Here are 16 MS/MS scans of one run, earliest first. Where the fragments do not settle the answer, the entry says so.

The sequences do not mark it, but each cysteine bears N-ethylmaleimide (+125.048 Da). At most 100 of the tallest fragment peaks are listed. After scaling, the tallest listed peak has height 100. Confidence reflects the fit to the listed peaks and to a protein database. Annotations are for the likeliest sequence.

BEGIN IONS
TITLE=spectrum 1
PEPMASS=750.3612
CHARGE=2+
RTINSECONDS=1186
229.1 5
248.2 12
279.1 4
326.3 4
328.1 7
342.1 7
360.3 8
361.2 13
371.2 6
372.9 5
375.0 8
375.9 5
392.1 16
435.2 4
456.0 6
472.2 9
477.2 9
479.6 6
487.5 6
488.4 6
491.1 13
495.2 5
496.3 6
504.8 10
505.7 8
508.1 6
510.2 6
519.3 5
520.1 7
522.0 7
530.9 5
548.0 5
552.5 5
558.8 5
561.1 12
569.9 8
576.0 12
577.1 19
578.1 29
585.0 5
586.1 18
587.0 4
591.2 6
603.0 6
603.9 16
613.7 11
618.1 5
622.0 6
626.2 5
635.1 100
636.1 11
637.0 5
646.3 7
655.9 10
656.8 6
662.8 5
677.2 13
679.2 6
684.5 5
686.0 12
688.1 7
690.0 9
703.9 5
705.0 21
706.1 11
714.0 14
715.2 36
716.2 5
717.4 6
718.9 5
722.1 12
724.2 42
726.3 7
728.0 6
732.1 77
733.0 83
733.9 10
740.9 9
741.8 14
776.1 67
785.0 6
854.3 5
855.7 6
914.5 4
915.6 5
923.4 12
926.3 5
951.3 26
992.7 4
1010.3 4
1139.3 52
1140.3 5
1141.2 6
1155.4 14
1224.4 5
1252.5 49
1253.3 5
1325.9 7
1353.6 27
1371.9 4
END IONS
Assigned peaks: {"y2": 248.2, "y3": 361.2, "y5": 577.1, "y6": 724.2, "y8": 926.3, "b7": 776.1, "b8": 923.4, "b9": 1010.3, "b10": 1139.3, "b11": 1252.5, "b12": 1353.6, "b12^2": 677.2, "y4-18": 472.2, "b10 13C": 1140.3}
Candidate: RQMTGSDFSEITK (prob. 80%)

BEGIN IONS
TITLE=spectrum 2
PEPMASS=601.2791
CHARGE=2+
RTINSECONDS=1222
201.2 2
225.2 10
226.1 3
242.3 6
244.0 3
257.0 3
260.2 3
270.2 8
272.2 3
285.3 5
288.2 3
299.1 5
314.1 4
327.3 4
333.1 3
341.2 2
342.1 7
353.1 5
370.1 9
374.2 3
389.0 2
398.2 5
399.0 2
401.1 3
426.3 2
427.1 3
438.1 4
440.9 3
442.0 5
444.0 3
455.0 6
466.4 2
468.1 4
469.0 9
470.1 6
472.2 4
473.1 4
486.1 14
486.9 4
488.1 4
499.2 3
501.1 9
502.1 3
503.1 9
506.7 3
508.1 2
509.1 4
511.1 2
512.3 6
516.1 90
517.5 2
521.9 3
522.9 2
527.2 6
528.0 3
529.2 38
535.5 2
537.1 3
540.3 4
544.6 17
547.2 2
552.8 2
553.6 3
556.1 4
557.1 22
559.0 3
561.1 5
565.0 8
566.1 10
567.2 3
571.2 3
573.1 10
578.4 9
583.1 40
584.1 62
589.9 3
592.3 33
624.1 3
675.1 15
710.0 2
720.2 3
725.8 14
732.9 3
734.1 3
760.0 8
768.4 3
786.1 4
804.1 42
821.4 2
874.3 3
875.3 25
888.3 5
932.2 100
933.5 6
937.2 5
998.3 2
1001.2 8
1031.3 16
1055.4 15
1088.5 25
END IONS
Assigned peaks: {"y3": 333.1, "y4": 561.1, "y5": 675.1, "y6": 804.1, "y7": 875.3, "y8": 932.2, "y9": 1031.3, "y9^2": 516.1, "y10": 1088.5, "y10^2": 544.6, "b3": 270.2, "b5": 398.2, "b6": 527.2, "b10": 1055.4, "y2-18": 244.0, "b6-18": 509.1, "b7-17": 624.1, "a4": 299.1, "a5": 370.1, "prec-18^2": 592.3}
Candidate: IGVGAENCADK (prob. 99%)
Intensity explained: 46%

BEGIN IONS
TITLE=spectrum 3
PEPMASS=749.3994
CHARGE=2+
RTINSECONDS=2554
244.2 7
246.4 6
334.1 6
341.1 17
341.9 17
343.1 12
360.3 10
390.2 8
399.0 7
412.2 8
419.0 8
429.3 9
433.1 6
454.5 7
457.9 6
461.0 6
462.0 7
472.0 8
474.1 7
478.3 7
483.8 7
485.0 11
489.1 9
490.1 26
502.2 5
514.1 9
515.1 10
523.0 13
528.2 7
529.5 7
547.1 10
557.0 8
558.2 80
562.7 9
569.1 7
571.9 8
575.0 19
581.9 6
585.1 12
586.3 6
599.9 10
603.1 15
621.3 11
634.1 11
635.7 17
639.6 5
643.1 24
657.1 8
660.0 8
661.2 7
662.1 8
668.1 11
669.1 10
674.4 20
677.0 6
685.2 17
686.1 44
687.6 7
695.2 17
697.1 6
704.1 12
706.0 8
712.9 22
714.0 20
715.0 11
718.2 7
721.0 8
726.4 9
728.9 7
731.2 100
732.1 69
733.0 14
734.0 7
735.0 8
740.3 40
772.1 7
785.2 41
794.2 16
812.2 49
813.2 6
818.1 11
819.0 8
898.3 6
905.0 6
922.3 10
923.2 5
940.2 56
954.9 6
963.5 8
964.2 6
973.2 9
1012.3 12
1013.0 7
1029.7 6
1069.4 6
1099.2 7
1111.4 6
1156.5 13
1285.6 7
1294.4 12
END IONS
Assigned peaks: none made
Candidate: unknown

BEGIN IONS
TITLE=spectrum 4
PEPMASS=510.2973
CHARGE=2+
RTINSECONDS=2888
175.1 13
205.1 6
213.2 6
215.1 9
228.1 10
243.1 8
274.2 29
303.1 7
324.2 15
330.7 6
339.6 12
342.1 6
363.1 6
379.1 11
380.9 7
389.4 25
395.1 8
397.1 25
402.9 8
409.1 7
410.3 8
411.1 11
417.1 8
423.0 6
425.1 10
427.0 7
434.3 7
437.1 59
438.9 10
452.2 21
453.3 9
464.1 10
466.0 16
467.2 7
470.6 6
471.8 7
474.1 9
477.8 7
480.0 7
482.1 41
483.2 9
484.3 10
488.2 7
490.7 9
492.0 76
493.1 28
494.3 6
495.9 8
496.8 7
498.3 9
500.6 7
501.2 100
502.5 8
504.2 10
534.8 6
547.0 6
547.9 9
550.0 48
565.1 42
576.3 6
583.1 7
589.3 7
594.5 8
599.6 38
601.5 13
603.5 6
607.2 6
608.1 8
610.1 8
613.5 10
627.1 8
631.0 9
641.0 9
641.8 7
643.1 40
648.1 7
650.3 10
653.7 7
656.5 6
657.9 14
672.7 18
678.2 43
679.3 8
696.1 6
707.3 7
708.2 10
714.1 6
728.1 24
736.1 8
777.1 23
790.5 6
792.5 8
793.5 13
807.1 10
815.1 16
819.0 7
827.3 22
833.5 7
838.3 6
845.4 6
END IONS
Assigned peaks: {"y1": 175.1, "y2": 274.2, "y3": 437.1, "y4": 550.0, "y5": 678.2, "y5^2": 339.6, "y6": 777.1, "y6^2": 389.4, "b2": 243.1, "b3": 342.1, "b5": 583.1, "b7": 845.4, "b3-18": 324.2, "b5-18": 565.1, "b7-18": 827.3, "a2": 215.1, "prec-18^2": 501.2, "y5 13C": 679.3}
Candidate: EIVQLYVR (prob. 85%)
Intensity explained: 35%

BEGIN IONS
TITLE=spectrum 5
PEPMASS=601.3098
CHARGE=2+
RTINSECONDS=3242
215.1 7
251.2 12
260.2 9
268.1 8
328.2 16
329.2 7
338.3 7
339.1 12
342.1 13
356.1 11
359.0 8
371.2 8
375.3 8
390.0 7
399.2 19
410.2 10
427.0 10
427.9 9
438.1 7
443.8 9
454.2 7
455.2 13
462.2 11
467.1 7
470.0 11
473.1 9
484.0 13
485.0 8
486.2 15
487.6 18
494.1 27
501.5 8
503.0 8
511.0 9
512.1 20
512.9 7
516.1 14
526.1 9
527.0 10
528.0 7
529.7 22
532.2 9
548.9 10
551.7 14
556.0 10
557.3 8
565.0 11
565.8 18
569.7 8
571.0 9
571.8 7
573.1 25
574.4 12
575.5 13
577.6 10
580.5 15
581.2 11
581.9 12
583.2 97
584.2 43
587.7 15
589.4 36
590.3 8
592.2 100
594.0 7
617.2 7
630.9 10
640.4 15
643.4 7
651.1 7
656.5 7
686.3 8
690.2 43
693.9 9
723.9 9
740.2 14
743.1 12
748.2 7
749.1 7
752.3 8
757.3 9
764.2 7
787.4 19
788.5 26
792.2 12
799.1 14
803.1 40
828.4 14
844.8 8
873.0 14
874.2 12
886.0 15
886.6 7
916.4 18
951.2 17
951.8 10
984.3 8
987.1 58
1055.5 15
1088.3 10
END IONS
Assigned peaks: {"y4": 462.2, "y5": 690.2, "y6": 803.1, "y7": 916.4, "y8": 987.1, "y9": 1088.3, "b2": 215.1, "b4": 399.2, "b5": 512.1, "b6": 740.2, "b9": 1055.5, "b3-18": 268.1, "a4": 371.2, "b5-18 or y8^2": 494.1, "prec-18^2": 592.2, "b5 13C": 512.9}
Candidate: LTALLCGEEK (prob. 95%)
Intensity explained: 28%

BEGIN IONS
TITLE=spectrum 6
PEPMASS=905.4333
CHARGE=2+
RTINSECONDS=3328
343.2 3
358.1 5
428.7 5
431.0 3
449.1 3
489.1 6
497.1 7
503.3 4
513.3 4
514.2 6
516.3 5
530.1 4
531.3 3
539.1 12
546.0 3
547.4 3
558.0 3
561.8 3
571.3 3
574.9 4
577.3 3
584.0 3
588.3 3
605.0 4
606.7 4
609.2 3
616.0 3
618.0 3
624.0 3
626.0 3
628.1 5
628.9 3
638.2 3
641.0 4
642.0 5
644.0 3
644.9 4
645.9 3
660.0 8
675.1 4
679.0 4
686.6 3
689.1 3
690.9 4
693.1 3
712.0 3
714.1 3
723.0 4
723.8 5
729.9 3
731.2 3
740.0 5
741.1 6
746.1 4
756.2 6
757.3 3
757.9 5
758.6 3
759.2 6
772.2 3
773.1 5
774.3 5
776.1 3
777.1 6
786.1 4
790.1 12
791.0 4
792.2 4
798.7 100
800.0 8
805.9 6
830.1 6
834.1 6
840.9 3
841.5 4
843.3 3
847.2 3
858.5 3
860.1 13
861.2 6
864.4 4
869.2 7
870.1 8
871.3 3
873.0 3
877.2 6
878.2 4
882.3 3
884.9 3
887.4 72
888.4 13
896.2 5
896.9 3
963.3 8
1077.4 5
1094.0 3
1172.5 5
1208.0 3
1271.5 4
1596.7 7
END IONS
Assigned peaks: none made
Candidate: not identified

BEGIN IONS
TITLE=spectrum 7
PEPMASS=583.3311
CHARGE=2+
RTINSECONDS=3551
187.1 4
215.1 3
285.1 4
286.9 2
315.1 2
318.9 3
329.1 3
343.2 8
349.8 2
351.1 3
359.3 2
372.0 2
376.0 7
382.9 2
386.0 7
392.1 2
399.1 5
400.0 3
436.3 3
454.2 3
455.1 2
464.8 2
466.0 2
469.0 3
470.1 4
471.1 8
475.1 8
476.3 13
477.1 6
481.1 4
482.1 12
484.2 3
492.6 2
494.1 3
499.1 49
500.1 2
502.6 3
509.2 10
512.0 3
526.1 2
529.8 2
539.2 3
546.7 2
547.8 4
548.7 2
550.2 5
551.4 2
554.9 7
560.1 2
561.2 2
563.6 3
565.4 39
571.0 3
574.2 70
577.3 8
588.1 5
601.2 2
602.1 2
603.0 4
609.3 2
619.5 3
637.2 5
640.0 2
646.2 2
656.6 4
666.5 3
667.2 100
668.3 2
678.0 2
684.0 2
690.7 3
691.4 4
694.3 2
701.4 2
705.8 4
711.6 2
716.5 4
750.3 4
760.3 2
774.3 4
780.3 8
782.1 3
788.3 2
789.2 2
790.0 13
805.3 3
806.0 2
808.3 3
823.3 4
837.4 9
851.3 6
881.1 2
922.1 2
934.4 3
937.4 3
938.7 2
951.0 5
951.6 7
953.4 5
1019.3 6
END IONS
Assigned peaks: {"y3": 343.2, "y6": 667.2, "y7": 780.3, "y8": 837.4, "y9^2": 476.3, "b2": 215.1, "b3": 329.1, "b4": 386.0, "b5": 499.1, "b8": 823.3, "b5-18": 481.1, "b5-17": 482.1, "b8-18": 805.3, "a5": 471.1, "prec-18^2": 574.2, "b5 13C": 500.1, "y6 13C": 668.3}
Candidate: DVNGLPLNPVK (prob. 90%)
Intensity explained: 49%

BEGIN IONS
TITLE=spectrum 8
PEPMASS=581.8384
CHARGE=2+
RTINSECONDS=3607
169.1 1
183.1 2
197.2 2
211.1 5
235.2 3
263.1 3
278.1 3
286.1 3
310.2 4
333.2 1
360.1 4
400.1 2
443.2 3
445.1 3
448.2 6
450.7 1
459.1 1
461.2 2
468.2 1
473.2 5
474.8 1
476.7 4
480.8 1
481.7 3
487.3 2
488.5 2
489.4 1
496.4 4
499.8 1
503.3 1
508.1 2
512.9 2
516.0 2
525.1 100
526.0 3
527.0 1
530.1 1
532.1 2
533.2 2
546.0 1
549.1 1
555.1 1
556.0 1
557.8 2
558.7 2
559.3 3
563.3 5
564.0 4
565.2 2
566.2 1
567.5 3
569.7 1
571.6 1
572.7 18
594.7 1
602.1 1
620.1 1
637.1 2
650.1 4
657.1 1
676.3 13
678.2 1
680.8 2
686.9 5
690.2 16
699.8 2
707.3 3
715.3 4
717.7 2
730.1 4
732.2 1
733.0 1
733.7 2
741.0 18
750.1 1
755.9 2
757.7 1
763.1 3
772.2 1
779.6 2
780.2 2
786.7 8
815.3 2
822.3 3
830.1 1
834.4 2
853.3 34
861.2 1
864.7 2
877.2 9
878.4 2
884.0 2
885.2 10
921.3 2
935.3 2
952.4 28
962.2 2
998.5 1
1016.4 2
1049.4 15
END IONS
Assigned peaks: {"y4": 448.2, "y6": 690.2, "y7": 853.3, "y8": 952.4, "y9": 1049.4, "y9^2": 525.1, "b2": 211.1, "b3": 310.2, "b4": 473.2, "b6": 715.3, "b9": 1016.4, "y5-18": 559.3, "b8-18": 885.2, "a2": 183.1, "a4": 445.1, "prec-18^2": 572.7}
Candidate: IPVYLESTLK (prob. 85%)
Intensity explained: 55%

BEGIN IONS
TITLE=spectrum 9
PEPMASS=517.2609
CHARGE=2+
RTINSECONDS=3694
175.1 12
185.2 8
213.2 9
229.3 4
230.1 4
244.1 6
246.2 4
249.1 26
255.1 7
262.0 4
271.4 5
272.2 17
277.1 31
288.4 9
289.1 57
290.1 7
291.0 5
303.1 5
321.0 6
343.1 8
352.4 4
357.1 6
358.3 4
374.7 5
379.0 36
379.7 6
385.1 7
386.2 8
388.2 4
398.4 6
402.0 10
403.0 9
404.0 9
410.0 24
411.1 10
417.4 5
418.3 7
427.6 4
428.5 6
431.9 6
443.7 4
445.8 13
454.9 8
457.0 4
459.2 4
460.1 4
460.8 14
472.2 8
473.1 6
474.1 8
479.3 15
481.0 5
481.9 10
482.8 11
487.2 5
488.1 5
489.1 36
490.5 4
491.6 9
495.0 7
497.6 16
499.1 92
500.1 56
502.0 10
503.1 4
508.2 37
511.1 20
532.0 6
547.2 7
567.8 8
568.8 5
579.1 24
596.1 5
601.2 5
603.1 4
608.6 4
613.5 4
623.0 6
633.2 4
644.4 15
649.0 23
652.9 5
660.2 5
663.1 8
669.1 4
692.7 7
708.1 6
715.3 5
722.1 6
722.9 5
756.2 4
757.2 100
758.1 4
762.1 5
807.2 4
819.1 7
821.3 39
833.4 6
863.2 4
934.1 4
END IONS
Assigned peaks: {"y1": 175.1, "y2": 272.2, "y6": 757.2, "y6^2": 379.0, "y7^2": 460.8, "b2": 277.1, "y2-17": 255.1, "y3-17": 386.2, "a2": 249.1, "prec-18^2": 508.2, "y6 13C": 758.1}
Candidate: LYPQEMPR (prob. 95%)
Intensity explained: 25%

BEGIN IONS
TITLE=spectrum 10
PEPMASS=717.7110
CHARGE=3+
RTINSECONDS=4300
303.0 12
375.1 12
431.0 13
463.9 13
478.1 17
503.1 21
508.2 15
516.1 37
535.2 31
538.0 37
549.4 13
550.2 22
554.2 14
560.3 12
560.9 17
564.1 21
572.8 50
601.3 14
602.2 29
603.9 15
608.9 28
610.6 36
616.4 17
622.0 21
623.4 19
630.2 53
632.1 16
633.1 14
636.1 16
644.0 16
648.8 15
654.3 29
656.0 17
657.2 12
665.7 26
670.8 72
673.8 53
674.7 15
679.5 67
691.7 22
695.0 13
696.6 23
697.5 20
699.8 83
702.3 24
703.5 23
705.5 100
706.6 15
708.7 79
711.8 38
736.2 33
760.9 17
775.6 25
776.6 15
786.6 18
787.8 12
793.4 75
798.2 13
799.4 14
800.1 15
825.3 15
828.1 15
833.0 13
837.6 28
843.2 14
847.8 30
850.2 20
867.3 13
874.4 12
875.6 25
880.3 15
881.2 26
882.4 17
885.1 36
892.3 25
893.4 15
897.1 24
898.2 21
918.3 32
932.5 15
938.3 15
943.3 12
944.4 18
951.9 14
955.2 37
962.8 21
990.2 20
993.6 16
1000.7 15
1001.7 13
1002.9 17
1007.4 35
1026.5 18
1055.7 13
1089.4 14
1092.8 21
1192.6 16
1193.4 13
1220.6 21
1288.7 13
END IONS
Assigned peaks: {"y5": 535.2, "y7": 736.2, "y8": 793.4, "y9": 892.3, "y10": 1007.4, "y11^2": 560.9, "b10": 918.3, "b11^2": 516.1, "b12^2": 572.8, "b13^2": 630.2, "b15^2": 708.7, "y9-18": 874.4, "b14-18^2": 670.8, "y4 or b5": 478.1, "y17^2 or b18^2": 837.6, "prec-18^3": 711.8, "y9 13C": 893.4}
Candidate: GLHGLSAPANLLDVGNSGTTTR (prob. 98%)
Intensity explained: 27%

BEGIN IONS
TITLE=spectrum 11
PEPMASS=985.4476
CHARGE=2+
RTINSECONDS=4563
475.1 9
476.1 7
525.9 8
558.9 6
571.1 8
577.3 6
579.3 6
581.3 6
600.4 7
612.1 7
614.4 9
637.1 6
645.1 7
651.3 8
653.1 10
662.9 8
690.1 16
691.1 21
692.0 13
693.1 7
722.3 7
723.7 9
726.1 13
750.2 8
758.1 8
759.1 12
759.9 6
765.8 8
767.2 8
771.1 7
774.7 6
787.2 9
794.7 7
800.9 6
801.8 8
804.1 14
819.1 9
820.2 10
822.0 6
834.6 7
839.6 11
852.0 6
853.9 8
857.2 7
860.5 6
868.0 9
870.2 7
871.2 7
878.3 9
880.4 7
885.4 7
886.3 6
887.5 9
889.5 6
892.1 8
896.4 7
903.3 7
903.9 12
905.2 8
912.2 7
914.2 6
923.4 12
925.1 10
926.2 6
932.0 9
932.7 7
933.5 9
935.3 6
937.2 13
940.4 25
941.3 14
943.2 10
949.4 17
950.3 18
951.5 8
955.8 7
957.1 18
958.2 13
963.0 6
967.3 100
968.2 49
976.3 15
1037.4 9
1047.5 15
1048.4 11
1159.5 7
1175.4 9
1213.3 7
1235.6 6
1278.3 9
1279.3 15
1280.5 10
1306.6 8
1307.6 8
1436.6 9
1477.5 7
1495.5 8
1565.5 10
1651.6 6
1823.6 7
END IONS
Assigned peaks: none made
Candidate: none found

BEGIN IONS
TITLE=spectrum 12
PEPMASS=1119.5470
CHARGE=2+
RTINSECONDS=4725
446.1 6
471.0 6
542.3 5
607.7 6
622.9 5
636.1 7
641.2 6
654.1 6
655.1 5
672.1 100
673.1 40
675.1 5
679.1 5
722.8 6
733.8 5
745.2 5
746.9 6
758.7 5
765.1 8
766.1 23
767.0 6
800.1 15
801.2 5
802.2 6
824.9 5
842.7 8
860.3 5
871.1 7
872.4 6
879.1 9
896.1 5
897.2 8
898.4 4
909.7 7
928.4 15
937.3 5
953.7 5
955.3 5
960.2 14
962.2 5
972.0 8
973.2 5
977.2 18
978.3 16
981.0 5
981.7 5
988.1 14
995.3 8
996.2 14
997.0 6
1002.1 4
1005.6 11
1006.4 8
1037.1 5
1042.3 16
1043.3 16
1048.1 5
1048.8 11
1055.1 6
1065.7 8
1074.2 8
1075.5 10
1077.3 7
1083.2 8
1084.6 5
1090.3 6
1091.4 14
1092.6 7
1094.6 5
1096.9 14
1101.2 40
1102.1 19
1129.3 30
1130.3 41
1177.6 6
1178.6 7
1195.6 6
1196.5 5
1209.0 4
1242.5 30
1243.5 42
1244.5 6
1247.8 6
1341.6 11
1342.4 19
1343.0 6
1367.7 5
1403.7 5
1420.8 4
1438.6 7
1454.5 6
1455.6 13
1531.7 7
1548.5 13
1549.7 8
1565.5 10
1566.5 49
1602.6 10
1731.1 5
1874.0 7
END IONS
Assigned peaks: none made
Candidate: no peptide assigned

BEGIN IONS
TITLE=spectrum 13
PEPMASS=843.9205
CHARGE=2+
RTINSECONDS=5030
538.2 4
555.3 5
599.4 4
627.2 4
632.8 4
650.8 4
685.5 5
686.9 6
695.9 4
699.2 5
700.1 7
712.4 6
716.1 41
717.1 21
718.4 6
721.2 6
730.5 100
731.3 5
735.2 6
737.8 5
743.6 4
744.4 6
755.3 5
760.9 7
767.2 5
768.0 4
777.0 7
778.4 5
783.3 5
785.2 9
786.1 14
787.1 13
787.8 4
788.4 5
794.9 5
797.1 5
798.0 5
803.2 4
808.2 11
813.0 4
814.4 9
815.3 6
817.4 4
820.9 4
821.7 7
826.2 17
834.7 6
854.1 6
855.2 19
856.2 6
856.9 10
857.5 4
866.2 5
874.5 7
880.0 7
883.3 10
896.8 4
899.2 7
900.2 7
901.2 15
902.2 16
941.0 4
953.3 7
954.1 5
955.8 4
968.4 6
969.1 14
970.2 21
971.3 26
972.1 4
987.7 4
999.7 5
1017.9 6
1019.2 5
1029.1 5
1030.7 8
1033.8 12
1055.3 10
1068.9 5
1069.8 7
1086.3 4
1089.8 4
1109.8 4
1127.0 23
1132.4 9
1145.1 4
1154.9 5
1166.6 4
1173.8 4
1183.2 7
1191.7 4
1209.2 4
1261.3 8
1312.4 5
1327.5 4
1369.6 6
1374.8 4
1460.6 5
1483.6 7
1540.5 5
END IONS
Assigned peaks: none made
Candidate: unassigned

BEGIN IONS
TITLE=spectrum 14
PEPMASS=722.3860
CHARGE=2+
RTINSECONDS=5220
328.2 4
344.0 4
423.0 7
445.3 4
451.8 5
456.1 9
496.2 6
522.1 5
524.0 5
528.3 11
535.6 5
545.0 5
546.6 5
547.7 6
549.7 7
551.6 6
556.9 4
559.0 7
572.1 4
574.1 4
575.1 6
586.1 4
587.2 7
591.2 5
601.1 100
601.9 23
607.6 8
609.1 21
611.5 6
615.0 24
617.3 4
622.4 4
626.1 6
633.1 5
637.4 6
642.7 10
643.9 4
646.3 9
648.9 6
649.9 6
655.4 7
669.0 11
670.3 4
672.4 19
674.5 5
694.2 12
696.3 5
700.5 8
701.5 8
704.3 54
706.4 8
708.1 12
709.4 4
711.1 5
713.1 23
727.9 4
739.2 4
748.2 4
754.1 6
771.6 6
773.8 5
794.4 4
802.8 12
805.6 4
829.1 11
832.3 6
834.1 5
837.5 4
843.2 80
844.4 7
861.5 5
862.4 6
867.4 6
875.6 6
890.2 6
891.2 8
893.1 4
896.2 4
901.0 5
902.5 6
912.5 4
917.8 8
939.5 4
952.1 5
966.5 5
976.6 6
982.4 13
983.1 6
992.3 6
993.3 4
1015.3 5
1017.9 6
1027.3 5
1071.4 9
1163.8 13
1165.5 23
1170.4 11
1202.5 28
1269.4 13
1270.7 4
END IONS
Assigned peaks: none made
Candidate: no peptide assigned

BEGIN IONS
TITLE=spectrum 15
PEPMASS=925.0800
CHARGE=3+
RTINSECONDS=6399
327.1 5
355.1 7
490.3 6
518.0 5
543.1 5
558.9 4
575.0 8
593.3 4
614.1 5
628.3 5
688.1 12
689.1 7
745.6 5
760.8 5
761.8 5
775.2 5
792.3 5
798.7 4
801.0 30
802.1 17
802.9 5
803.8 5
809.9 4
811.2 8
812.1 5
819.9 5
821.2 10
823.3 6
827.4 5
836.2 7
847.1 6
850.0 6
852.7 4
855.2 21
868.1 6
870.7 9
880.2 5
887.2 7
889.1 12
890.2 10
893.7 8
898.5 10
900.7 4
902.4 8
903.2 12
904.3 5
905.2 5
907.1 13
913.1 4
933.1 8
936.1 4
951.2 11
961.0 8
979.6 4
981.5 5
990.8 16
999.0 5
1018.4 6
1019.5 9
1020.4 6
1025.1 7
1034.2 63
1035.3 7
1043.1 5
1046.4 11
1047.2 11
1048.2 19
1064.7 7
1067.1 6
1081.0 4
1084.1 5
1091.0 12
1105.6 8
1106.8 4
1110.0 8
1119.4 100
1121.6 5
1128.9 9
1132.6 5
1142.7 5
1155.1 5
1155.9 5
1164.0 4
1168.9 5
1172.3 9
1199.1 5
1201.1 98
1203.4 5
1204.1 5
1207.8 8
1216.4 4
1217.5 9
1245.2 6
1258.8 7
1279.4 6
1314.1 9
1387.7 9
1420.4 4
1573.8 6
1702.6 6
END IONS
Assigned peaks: {"y8": 889.1, "y15^2": 855.2, "y16^2": 905.2, "y18^2": 990.8, "y19^2": 1034.2, "y20^2": 1091.0, "y21^2": 1119.4, "y22^2": 1201.1, "y22^3": 801.0, "b6": 593.3, "b11": 1064.7, "b4-18": 355.1, "b11-18": 1046.4, "b19-18^2": 1048.2}
Candidate: ESGVYGLSDGVSSDFRDLCAAADEGK (prob. 99%)
Intensity explained: 42%

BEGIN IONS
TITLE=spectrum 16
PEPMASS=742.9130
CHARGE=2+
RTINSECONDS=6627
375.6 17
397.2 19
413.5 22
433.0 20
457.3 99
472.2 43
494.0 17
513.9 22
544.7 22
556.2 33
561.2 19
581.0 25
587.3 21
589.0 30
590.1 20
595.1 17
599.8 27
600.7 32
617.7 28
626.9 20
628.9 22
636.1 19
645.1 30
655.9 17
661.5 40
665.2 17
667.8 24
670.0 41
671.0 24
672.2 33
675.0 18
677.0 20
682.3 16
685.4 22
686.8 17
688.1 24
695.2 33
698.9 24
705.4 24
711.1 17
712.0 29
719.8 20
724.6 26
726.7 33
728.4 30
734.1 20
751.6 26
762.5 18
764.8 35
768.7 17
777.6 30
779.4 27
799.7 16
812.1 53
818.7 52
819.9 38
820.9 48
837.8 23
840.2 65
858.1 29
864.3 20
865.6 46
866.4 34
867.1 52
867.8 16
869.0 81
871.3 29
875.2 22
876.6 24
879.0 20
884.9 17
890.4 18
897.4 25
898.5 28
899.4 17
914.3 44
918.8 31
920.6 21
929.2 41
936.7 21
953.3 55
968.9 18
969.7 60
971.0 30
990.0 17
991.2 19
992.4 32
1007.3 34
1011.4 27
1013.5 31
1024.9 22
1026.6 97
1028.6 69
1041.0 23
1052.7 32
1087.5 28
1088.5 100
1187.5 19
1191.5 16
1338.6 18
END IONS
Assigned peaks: {"y3": 457.3, "y4": 556.2, "y7": 840.2, "y8": 953.3, "y9": 1052.7, "b4": 433.0, "b6": 645.1, "b9": 929.2, "b10": 1028.6, "b11": 1191.5, "b12": 1338.6, "b10-17": 1011.4}
Candidate: STIMVLVNAVYFK (prob. 65%)

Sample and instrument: Cleaved with trypsin. Fragmentation was carried out by CID, with Orbitrap Fusion Lumos as the instrument. MS2 resolution: low (0.5 m/z tolerance).